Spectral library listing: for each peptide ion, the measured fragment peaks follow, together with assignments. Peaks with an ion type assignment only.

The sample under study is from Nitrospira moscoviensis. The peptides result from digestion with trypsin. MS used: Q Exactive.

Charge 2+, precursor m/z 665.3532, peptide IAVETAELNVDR
102.055 = 963 imm E
112.087 = 766 imm R-NH3
157.133 = 4880 a2
175.118 = 5444 y1
185.128 = 10000 b2
284.197 = 1073 b3
290.147 = 757 y2
503.253 = 1486 y4
616.335 = 2440 y5
745.376 = 2705 y6
816.420 = 3003 y7
917.463 = 5508 y8
1028.493 = 908 y9-H2O
1046.499 = 4153 y9
1145.558 = 2186 y10
1216.619 = 1378 y11
ID confidence: 99%

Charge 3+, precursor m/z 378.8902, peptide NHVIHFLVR
86.097 = 7299 imm L/I
87.056 = 834 a1
110.072 = 10000 imm H
112.088 = 361 imm R-NH3
120.081 = 6046 imm F
158.094 = 480 y1-NH3
175.119 = 3506 y1
185.166 = 2141 VI-CO internal
209.141 = 352 HV-CO internal
213.161 = 678 VI internal
233.166 = 703 FL-CO internal
235.084 = 1488 b2-NH3
237.135 = 374 HV internal
251.151 = 400 IH internal
252.109 = 2071 b2
257.162 = 732 y2-NH3
261.161 = 489 FL internal
274.188 = 1640 y2
334.154 = 611 b3-NH3
336.203 = 760 y5++
351.178 = 1772 b3
387.272 = 2864 y3
442.279 = 821 y7++
447.236 = 330 b4-NH3
464.260 = 756 b4
534.342 = 3105 y4
671.400 = 590 y5
ID confidence: 99%

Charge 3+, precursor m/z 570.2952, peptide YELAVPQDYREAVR
136.076 = 10000 imm Y
175.120 = 4839 y1
265.119 = 3011 a2
293.114 = 2349 b2
397.218 = 1499 y6++
474.260 = 1731 y4
567.291 = 2188 y9++
652.347 = 813 y11++
652.848 = 931 y11++ isotope
708.886 = 1896 y12++
773.411 = 714 y13++
ID confidence: 99%